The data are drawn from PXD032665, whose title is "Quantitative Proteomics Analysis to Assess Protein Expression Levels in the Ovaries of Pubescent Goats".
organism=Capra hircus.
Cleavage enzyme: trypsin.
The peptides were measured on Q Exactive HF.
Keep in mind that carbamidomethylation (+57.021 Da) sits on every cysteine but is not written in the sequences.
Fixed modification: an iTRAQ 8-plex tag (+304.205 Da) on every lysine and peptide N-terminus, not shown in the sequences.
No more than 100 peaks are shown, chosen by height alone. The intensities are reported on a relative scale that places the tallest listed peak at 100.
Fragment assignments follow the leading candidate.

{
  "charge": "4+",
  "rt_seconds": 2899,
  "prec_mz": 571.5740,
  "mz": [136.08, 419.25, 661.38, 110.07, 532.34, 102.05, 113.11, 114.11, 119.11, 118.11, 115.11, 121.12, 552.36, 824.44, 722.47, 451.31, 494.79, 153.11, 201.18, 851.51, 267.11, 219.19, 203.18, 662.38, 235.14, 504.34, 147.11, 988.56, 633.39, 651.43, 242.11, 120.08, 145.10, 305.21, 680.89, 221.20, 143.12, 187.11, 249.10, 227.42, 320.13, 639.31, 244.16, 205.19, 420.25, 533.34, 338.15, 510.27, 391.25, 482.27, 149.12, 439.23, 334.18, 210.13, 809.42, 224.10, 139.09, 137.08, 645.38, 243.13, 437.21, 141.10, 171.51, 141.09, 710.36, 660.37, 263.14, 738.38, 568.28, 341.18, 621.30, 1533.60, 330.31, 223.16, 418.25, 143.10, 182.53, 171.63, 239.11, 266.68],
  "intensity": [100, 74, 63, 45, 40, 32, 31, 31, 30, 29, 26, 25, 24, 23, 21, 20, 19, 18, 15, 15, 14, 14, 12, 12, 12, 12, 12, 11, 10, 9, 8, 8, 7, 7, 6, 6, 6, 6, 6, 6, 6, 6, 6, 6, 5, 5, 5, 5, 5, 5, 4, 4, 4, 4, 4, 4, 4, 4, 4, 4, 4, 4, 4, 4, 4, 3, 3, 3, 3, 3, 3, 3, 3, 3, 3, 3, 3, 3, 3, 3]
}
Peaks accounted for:
451.31 y1+ +K
552.36 y2+ +T
651.43 y3+ +V
722.47 y4+ +A
851.51 y5+ +E
988.56 y6+ +H
494.79 y6++
645.38 y9++ +TSI
680.89 y10++ +A
419.25 b1+ +N
532.34 b2+ +L
661.38 b3+ +E
824.44 b4+ +Y
391.25 a1+
504.34 a2+
633.39 a3+
235.14 YV-CO internal
239.11 HE-CO internal
243.13 LE internal
249.10 HE-H2O internal
263.14 YV internal
267.11 HE internal
320.13 HEA-H2O internal
338.15 HEA internal
437.21 HEAV internal
439.23 TSIH internal
102.05 E immonium
110.07 H immonium
136.08 Y immonium
305.21 whole tag
113.11 tag reporter
114.11 tag reporter
115.11 tag reporter
118.11 tag reporter
119.11 tag reporter
121.12 tag reporter
137.08 Y immonium 13C
420.25 b1+ 13C
533.34 b2+ 13C
662.38 b3+ 13C
Match: NLEYVATSIHEAVTK
How sure: very strong, 99%
Runners-up: n/a
Mods: only the fixed ones
Chemical formula: C88[13C]14H167N25[15N]2O31
Theoretical neutral mass: 2282.2732 Da
Precursor error: -2.7 ppm
Explained intensity: 78%
Species: Capra hircus
Precursor neutral mass: 2282.267 Da
Order not fixed by the main ion series: T7-I9